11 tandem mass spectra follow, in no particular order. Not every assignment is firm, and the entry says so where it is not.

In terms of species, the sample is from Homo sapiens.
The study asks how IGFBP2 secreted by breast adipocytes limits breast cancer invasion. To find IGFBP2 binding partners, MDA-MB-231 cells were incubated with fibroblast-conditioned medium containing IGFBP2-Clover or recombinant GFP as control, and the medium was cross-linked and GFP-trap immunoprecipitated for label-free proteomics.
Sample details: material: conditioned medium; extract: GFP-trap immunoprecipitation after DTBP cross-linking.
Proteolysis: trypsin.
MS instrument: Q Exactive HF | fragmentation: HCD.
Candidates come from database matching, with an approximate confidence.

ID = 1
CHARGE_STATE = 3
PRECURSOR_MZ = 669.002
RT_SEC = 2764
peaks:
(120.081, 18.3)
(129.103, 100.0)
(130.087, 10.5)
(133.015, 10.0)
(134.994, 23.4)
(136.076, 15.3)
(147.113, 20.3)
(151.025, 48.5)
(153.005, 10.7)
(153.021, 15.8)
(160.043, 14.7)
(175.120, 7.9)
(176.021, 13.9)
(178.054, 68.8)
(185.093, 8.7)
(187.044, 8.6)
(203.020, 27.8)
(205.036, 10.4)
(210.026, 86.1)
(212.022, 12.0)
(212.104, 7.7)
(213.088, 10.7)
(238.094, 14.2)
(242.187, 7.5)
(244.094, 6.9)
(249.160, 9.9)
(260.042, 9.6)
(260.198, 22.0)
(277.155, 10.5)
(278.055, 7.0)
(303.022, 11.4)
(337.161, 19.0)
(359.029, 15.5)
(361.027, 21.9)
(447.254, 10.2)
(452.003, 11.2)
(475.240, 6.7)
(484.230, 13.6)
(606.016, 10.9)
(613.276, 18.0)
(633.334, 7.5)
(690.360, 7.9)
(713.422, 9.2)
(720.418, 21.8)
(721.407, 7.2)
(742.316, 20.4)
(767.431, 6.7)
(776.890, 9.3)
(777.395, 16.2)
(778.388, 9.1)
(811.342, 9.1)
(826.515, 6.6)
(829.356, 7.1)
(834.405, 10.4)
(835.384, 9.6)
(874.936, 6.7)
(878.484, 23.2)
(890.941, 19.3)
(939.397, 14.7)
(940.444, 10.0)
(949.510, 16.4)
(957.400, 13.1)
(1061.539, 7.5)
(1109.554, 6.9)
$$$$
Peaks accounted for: [(147.113, "y1"), (720.418, "y6"), (878.484, "y8"), (949.510, "y9"), (238.094, "b2"), (337.161, "b3"), (484.230, "b4"), (613.276, "b5"), (742.316, "b6"), (829.356, "b7"), (957.400, "b8"), (129.103, "y1-H2O"), (130.087, "y1-NH3"), (811.342, "b7-H2O"), (939.397, "b8-H2O"), (475.240, "int. PMFV"), (120.081, "imm(F)")]
Best candidate: [Carbamyl]-GHVFEESQVAGTPMFVVK, 85%
Theoretical neutral mass: 2003.9775 Da
Organism: Homo sapiens

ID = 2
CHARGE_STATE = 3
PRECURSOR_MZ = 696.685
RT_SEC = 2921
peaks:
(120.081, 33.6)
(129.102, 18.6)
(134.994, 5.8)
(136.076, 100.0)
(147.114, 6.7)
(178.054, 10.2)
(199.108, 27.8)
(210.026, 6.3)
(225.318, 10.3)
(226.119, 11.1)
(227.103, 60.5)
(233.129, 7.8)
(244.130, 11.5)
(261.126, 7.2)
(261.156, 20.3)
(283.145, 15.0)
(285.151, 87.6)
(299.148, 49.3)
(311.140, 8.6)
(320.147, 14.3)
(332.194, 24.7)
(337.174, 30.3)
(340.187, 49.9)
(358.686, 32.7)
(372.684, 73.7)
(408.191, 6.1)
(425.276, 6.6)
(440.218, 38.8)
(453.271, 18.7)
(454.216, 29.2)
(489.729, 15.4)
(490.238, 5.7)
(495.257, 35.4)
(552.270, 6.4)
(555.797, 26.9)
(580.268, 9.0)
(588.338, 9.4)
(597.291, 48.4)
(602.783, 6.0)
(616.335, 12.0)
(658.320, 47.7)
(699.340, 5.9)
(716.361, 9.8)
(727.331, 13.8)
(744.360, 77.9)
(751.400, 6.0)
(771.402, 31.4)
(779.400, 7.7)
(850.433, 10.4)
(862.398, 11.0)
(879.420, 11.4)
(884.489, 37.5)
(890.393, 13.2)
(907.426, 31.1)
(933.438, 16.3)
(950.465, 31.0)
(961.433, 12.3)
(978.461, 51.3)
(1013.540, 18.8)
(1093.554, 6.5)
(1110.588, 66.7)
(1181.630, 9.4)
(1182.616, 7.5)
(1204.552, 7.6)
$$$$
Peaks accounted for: [(147.114, "y1"), (261.156, "y2"), (332.194, "y3"), (495.257, "y4"), (658.320, "y5"), (771.402, "y6"), (884.489, "y7"), (1013.540, "y8"), (1110.588, "y9"), (555.797, "y9^2"), (1181.630, "y10"), (337.174, "b2"), (597.291, "b4"), (299.148, "b4^2"), (744.360, "b5"), (372.684, "b5^2"), (907.426, "b6"), (454.216, "b6^2"), (978.461, "b7"), (489.729, "b7^2"), (1204.552, "b9"), (602.783, "b9^2"), (129.102, "y1-H2O"), (244.130, "y2-NH3"), (1093.554, "y9-NH3"), (320.147, "b2-NH3"), (580.268, "b4-NH3"), (727.331, "b5-NH3"), (890.393, "b6-NH3"), (961.433, "b7-NH3"), (716.361, "a5"), (950.465, "a7"), (199.108, "int. PE-CO"), (227.103, "int. PE"), (233.129, "int. PY-CO"), (261.126, "int. PY"), (283.145, "int. YF-CO"), (311.140, "int. YF"), (340.187, "int. PEL"), (408.191, "int. PYF"), (440.218, "int. LYY"), (453.271, "int. PELL"), (616.335, "int. PELLY"), (779.400, "int. PELLYY"), (120.081, "imm(F)"), (136.076, "imm(Y)")]
Best candidate: [Carbamyl]-RHPYFYAPELLYYANK, 90%
Theoretical neutral mass: 2087.0265 Da
Organism: Bos taurus

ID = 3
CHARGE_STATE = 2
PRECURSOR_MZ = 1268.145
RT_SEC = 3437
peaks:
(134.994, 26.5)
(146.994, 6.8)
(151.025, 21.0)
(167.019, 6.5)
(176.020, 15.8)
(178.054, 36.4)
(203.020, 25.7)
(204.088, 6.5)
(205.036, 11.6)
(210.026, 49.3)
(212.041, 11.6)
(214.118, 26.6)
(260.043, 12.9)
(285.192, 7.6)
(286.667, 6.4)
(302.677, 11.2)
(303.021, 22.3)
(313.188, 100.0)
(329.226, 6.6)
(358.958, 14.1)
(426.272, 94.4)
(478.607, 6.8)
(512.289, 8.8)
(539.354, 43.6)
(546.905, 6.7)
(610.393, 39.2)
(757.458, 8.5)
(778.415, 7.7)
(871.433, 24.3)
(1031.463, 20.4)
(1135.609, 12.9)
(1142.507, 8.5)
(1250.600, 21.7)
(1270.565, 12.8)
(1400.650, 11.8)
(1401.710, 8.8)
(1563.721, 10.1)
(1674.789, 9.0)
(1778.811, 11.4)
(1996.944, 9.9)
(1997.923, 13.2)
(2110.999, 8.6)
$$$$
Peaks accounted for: [(512.289, "y4"), (871.433, "y7"), (1031.463, "y8"), (1400.650, "y11"), (1563.721, "y12"), (1778.811, "y14"), (1996.944, "y16"), (214.118, "b2"), (313.188, "b3"), (426.272, "b4"), (539.354, "b5"), (610.393, "b6"), (757.458, "b7"), (1135.609, "b10"), (1142.507, "y9-NH3"), (1270.565, "y10-NH3"), (285.192, "a3")]
Best candidate: [Carbamyl]-GLVLIAFSQYLQQC[Carbamidomethyl]PFDEHVK, 90%
Theoretical neutral mass: 2534.2628 Da
Organism: Bos taurus

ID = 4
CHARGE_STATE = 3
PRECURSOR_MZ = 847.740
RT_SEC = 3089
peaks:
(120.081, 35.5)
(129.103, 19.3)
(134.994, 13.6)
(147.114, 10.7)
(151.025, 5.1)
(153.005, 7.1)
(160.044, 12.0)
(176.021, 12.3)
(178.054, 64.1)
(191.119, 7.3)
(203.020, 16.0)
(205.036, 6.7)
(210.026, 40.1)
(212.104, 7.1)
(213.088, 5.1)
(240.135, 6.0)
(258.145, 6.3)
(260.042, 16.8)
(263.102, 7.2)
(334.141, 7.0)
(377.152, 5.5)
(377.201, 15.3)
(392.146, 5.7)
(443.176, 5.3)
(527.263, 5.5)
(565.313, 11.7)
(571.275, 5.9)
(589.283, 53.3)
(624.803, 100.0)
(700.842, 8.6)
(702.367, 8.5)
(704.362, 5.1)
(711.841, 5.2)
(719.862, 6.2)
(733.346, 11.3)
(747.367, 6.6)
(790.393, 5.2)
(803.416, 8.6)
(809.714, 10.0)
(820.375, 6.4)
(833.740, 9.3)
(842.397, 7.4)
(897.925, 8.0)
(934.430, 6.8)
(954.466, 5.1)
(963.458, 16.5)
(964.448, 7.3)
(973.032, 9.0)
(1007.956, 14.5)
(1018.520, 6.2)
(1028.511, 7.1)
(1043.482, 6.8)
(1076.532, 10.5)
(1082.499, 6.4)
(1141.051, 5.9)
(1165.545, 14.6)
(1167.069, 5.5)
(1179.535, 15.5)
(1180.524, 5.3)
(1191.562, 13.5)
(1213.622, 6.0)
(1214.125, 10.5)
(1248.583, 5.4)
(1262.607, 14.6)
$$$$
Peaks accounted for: [(147.114, "y1"), (377.201, "y3"), (589.283, "y5"), (702.367, "y6"), (803.416, "y7"), (963.458, "y8"), (1076.532, "y9"), (1191.562, "y10"), (1262.607, "y11"), (897.925, "y15^2"), (954.466, "y16^2"), (1018.520, "y17^2"), (377.152, "b3"), (747.367, "b6"), (733.346, "b12^2"), (129.103, "y1-H2O"), (258.145, "y2-H2O"), (571.275, "y5-H2O"), (392.146, "int. FDE"), (443.176, "int. PDTE"), (120.081, "imm(F)")]
Best candidate: [Carbamyl]-AFDEKLFTFHADIC[Carbamidomethyl]TLPDTEK, 65%; alternatively AFDEK[Carbamyl]LFTFHADIC[Carbamidomethyl]TLPDTEK, 15%
Too few site-determining ions to place the modification firmly.

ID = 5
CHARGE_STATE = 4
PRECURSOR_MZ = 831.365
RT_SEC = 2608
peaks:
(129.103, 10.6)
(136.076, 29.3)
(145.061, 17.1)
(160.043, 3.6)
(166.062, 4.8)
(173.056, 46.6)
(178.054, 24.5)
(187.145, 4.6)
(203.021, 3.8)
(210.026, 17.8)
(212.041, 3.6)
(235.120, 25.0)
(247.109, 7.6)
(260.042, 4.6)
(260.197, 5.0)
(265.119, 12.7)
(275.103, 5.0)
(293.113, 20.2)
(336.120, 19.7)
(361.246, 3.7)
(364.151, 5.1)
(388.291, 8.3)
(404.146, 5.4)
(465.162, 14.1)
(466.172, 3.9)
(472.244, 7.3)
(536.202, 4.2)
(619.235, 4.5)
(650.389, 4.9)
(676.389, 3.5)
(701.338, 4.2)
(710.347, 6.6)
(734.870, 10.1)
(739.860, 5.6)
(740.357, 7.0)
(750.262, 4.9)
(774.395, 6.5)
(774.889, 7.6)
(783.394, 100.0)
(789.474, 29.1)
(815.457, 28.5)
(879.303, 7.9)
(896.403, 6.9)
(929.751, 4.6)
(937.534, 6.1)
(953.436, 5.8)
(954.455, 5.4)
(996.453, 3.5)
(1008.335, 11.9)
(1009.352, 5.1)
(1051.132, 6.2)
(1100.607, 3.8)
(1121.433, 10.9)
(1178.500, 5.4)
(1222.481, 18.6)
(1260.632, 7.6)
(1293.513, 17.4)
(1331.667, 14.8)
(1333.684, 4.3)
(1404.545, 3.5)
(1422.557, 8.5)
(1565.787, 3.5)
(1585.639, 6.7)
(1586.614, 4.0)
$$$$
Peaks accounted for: [(260.197, "y2"), (388.291, "y3"), (650.389, "y5"), (937.534, "y8"), (1100.607, "y9"), (1260.632, "y10"), (1331.667, "y11"), (734.870, "y12^2"), (1565.787, "y13"), (783.394, "y13^2"), (929.751, "y23^3"), (953.436, "y24^3"), (996.453, "y25^3"), (173.056, "b1"), (336.120, "b2"), (465.162, "b3"), (536.202, "b4"), (129.103, "y1-H2O"), (774.395, "y13-H2O^2"), (774.889, "y13-NH3^2"), (619.235, "b5-H2O"), (145.061, "a1"), (235.120, "int. PH"), (265.119, "int. YE-CO"), (275.103, "int. YE-H2O"), (293.113, "int. YE"), (364.151, "int. YEA"), (136.076, "imm(Y)")]
Best candidate: [Carbamyl]-EYEATLEEC[Carbamidomethyl]C[Carbamidomethyl]AKDDPHAC[Carbamidomethyl]YSTVFDKLK, 85%
Theoretical neutral mass: 3321.4264 Da
Organism: Bos taurus

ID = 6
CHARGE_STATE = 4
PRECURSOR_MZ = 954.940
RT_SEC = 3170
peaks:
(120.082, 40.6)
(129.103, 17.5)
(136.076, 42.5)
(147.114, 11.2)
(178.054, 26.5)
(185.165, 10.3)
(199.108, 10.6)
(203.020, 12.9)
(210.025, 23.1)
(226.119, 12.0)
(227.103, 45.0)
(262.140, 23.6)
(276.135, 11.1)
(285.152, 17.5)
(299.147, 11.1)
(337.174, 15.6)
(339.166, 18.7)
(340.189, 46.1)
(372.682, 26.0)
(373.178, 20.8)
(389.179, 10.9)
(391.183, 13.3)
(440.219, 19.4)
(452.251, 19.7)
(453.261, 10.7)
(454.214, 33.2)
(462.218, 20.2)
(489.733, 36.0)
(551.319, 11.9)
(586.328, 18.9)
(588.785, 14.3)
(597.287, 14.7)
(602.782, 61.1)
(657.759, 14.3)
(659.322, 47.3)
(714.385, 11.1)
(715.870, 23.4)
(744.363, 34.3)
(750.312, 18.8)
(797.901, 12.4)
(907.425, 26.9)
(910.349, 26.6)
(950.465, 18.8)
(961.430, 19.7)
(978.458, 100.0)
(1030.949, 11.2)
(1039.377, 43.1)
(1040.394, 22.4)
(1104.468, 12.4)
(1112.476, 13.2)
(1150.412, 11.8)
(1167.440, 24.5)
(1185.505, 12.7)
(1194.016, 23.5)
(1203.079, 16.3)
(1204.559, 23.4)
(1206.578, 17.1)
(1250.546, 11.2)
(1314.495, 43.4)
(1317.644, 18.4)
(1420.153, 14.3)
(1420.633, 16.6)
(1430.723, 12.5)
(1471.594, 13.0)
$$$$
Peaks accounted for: [(147.114, "y1"), (262.140, "y2"), (391.183, "y3"), (462.218, "y4"), (750.312, "y6"), (910.349, "y7"), (1039.377, "y8"), (1167.440, "y9"), (1314.495, "y10"), (657.759, "y10^2"), (1030.949, "y17^2"), (1112.476, "y18^2"), (1194.016, "y19^2"), (1250.546, "y20^2"), (1420.153, "y23^2"), (337.174, "b2"), (597.287, "b4"), (299.147, "b4^2"), (744.363, "b5"), (372.682, "b5^2"), (907.425, "b6"), (454.214, "b6^2"), (978.458, "b7"), (489.733, "b7^2"), (1204.559, "b9"), (602.782, "b9^2"), (1317.644, "b10"), (659.322, "b10^2"), (1430.723, "b11"), (715.870, "b11^2"), (129.103, "y1-H2O"), (373.178, "y3-H2O"), (1150.412, "y9-NH3"), (1185.505, "y19-NH3^2"), (961.430, "b7-NH3"), (950.465, "a7"), (199.108, "int. PE-CO"), (227.103, "int. PE"), (276.135, "int. FQ"), (340.189, "int. PEL"), (440.219, "int. LYY"), (120.082, "imm(F)"), (136.076, "imm(Y)")]
Best candidate: [Carbamyl]-RHPYFYAPELLYYANKYNGVFQEC[Carbamidomethyl]C[Carbamidomethyl]QAEDK, 80%

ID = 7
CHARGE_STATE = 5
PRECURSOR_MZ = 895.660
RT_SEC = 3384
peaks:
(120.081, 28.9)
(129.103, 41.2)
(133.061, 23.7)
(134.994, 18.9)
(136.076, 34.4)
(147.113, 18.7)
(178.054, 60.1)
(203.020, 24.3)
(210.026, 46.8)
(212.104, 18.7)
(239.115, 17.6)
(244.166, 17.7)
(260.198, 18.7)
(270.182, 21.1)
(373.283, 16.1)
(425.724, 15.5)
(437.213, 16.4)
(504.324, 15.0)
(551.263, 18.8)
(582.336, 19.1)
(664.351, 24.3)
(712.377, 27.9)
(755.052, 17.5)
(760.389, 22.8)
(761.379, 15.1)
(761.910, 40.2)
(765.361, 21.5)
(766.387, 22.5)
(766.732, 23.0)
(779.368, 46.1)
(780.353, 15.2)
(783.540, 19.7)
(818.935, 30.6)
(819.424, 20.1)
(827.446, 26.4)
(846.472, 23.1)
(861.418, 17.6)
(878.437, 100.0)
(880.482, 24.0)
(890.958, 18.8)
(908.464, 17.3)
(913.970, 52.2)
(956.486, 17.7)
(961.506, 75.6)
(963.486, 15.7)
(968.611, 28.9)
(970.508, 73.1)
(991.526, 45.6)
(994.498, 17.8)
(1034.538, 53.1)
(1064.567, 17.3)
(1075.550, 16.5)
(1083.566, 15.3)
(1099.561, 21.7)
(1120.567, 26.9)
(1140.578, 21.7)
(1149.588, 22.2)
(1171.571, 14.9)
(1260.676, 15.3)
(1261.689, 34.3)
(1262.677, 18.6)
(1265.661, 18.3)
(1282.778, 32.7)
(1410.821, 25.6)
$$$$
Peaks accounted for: none made
Best candidate: unknown

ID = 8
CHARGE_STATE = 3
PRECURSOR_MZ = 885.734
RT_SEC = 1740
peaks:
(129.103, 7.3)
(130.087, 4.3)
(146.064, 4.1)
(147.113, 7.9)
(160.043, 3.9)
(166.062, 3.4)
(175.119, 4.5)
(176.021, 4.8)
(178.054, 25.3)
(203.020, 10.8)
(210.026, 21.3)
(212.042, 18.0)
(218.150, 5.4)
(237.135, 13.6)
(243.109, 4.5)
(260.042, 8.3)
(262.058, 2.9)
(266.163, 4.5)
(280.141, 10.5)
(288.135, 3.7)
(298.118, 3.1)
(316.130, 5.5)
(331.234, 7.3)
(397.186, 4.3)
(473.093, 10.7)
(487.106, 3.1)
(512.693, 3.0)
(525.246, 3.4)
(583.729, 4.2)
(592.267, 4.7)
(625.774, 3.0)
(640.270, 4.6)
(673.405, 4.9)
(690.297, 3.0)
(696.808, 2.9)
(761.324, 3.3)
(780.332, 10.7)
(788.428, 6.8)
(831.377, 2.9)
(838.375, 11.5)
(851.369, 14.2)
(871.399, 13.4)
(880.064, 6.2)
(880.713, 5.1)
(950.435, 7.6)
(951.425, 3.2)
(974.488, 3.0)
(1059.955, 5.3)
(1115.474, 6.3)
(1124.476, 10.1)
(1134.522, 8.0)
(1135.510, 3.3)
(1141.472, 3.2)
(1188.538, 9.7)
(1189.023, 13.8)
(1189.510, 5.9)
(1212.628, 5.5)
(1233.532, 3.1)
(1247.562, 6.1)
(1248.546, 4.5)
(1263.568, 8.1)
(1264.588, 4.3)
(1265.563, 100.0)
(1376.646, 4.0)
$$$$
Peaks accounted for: [(147.113, "y1"), (218.150, "y2"), (331.234, "y3"), (673.405, "y6"), (788.428, "y7"), (974.488, "y9"), (1134.522, "y10"), (1263.568, "y11"), (1376.646, "y12"), (1059.955, "y18^2"), (1124.476, "y19^2"), (838.375, "y21^3"), (280.141, "b2"), (583.729, "b9^2"), (640.270, "b10^2"), (696.808, "b11^2"), (129.103, "y1-H2O"), (130.087, "y1-NH3"), (1115.474, "y19-H2O^2"), (1248.546, "y21-NH3^2")]
Best candidate: [Carbamyl]-VHKEC[Carbamidomethyl]C[Carbamidomethyl]HGDLLEC[Carbamidomethyl]ADDRADLAK, 80%

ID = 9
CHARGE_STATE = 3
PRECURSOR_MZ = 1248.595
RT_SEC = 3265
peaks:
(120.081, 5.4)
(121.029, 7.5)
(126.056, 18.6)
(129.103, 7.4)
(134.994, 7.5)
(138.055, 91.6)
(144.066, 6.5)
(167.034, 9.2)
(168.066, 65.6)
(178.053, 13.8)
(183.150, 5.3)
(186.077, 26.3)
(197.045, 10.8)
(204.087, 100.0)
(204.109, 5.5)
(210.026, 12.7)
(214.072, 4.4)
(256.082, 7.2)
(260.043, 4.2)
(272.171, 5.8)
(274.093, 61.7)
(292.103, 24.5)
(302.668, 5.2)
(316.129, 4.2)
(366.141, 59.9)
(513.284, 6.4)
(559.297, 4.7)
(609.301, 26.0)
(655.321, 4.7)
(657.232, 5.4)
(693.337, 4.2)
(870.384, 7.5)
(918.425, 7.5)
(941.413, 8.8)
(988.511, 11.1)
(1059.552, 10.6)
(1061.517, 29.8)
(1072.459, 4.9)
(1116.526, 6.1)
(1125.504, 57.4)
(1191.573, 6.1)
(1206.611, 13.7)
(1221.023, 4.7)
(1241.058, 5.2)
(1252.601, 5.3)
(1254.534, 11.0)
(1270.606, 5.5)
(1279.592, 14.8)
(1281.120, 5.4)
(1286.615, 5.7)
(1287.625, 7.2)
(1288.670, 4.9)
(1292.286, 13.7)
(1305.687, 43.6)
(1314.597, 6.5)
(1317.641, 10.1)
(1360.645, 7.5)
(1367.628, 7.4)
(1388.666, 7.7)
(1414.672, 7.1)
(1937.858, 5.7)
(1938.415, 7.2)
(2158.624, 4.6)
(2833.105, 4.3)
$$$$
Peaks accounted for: [(609.301, "y4"), (870.384, "y6"), (941.413, "y7"), (1125.504, "y9"), (1254.534, "y10"), (1367.628, "y11"), (988.511, "b9"), (1059.552, "b10"), (1206.611, "b11"), (1305.687, "b12"), (129.103, "y1-H2O"), (559.297, "b5-NH3"), (1288.670, "b12-NH3"), (655.321, "int. PISGWN"), (120.081, "imm(F)")]
Best candidate: KIGYNPDTVAFVPISGWNGDNMLEPSANM[Oxidation]PW[Dioxidation]FK, 25%

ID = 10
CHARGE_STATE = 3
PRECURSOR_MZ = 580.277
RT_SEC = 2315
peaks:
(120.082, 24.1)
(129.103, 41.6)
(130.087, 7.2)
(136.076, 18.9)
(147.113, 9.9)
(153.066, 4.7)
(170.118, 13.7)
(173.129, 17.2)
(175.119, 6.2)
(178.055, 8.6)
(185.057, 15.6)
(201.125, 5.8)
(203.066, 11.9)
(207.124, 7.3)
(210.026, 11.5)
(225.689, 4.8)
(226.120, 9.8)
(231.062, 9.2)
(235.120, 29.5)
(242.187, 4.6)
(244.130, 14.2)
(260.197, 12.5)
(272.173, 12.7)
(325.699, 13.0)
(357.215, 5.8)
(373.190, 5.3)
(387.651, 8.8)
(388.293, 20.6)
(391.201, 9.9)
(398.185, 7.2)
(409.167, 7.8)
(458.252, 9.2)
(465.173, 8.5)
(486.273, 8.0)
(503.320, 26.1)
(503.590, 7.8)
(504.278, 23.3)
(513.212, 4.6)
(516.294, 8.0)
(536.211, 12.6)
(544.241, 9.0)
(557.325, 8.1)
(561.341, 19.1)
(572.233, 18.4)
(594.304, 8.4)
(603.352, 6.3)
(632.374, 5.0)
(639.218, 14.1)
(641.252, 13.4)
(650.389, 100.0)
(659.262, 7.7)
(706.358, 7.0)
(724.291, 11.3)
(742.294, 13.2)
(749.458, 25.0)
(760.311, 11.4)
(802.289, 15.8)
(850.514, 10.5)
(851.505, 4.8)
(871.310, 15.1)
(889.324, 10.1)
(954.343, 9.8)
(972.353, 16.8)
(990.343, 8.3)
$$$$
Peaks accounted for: [(147.113, "y1"), (260.197, "y2"), (388.293, "y3"), (503.320, "y4"), (650.389, "y5"), (325.699, "y5^2"), (749.458, "y6"), (850.514, "y7"), (706.358, "y12^2"), (503.590, "y13^3"), (231.062, "b2"), (465.173, "b4"), (536.211, "b5"), (639.218, "b6"), (802.289, "b7"), (889.324, "b8"), (129.103, "y1-H2O"), (130.087, "y1-NH3"), (242.187, "y2-H2O"), (632.374, "y5-H2O"), (871.310, "b8-H2O"), (972.353, "b9-H2O"), (203.066, "a2"), (173.129, "int. TV-CO"), (201.125, "int. TV"), (207.124, "int. PH-CO"), (235.120, "int. PH"), (244.130, "int. DK"), (357.215, "int. DKL"), (391.201, "int. FDK"), (409.167, "int. PHAC"), (572.233, "int. PHACY"), (659.262, "int. PHACYS"), (120.082, "imm(F)"), (136.076, "imm(Y)")]
Best candidate: DDPHACYSTVFDKLK, 99%
Theoretical neutral mass: 1737.8032 Da
Organism: Bos taurus

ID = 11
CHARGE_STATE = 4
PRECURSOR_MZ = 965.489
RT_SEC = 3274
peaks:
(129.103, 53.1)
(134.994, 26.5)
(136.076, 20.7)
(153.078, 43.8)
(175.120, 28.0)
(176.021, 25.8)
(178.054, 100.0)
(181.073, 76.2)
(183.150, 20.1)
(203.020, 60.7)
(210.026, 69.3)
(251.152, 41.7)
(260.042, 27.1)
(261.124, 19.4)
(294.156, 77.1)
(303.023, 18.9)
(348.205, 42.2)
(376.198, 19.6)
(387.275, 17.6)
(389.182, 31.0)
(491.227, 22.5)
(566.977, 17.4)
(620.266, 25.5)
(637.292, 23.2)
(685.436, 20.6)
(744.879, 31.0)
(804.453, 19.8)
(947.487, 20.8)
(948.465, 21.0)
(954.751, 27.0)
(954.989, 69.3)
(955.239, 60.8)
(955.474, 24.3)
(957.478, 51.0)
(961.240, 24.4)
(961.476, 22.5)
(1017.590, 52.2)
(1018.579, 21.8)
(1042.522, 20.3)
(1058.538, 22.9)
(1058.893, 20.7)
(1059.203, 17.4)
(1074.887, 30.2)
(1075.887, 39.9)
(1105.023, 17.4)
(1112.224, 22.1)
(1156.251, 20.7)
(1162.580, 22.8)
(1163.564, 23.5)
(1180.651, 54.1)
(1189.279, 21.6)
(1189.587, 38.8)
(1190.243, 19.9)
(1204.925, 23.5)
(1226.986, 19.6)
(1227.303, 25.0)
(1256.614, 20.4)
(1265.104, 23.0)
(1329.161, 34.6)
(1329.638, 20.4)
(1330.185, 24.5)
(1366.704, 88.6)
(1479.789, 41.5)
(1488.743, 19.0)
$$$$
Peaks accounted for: [(175.120, "y1"), (387.275, "y3"), (685.436, "y6"), (1017.590, "y9"), (1180.651, "y10"), (1366.704, "y12"), (1479.789, "y13"), (804.453, "y14^2"), (1265.104, "y21^2"), (1329.161, "y22^2"), (1042.522, "y26^3"), (1074.887, "y27^3"), (1156.251, "y29^3"), (1189.279, "y30^3"), (181.073, "b1"), (294.156, "b2"), (637.292, "b5"), (1256.614, "y21-NH3^2"), (153.078, "a1"), (961.240, "parent-NH3^4"), (136.076, "imm(Y)")]
Best candidate: [Carbamyl]-HLVDEPQNLIKQNC[Carbamidomethyl]DQFEKLGEYGFQNALIVR, 40%